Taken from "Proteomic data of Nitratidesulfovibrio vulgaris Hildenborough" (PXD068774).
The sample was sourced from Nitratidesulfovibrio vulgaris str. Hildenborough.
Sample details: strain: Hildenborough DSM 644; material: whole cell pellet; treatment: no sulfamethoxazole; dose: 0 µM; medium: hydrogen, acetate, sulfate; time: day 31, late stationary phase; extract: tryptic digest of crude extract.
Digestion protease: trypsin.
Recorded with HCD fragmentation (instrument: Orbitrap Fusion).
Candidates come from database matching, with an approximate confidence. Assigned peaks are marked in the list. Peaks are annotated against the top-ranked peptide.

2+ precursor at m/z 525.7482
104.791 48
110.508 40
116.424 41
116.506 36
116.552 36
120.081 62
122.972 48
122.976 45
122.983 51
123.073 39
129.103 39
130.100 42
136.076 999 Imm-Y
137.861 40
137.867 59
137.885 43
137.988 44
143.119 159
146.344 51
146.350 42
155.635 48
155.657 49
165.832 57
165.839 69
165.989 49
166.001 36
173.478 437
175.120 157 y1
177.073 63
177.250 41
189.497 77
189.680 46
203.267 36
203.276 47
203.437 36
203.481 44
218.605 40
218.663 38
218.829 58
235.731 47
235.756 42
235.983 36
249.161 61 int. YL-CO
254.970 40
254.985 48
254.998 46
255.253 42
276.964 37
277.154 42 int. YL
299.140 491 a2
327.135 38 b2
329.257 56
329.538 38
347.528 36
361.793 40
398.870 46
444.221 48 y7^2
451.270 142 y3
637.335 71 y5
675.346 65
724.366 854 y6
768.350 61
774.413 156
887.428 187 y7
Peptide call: YYSADYLR - 0.98
PTMs: none
Formula: C49H67N11O15
Theoretical neutral mass: 1049.4818 Da
Explained intensity: 50%
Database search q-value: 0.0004
Species: Nitratidesulfovibrio vulgaris
Measured neutral mass: 1049.482 Da